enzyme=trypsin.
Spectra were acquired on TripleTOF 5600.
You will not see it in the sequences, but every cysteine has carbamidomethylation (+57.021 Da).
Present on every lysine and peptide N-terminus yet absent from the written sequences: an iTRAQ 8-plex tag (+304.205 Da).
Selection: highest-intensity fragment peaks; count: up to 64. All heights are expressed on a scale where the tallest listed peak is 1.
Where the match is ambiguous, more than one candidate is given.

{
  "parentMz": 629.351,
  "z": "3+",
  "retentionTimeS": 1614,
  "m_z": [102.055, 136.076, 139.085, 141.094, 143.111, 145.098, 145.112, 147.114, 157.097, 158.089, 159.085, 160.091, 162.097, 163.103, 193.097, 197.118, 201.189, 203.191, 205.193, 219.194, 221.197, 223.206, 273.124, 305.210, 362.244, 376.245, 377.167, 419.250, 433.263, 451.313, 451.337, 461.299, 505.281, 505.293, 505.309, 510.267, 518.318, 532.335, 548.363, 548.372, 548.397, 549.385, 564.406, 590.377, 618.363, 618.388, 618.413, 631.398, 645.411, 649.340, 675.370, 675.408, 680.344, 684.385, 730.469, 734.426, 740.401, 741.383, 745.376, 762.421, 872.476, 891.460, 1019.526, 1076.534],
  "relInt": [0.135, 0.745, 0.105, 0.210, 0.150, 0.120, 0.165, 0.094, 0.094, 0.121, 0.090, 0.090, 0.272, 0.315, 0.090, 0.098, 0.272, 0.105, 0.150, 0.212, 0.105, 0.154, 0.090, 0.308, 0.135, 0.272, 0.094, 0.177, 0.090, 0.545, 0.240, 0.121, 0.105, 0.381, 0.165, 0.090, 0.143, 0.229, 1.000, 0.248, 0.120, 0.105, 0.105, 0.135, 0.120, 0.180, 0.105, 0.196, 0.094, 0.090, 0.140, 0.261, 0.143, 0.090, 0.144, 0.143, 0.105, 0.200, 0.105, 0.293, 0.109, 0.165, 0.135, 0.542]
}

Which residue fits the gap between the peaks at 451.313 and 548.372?
The observed gap, 97.059, agrees with the residue mass of proline (P), 97.053.

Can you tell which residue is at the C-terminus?
The residue is lysine (K).

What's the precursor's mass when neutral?
(m/z − 1.00728) × 3 = 1885.031 Da.

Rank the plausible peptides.
AELGSQEGYVPK
Certainty: 0.99

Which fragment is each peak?
E immonium = 102.055 | Y immonium = 136.076 | tag ion = 305.210 | b1 = 376.245 | y1 = 451.313 | b2 = 505.293 | y2 = 548.372 | a3 = 590.377 | b3 = 618.388 | b4 = 675.408 | a5 = 734.426 | b5 = 762.421 | b6-18 = 872.476 | b7 = 1019.526 | b8 = 1076.534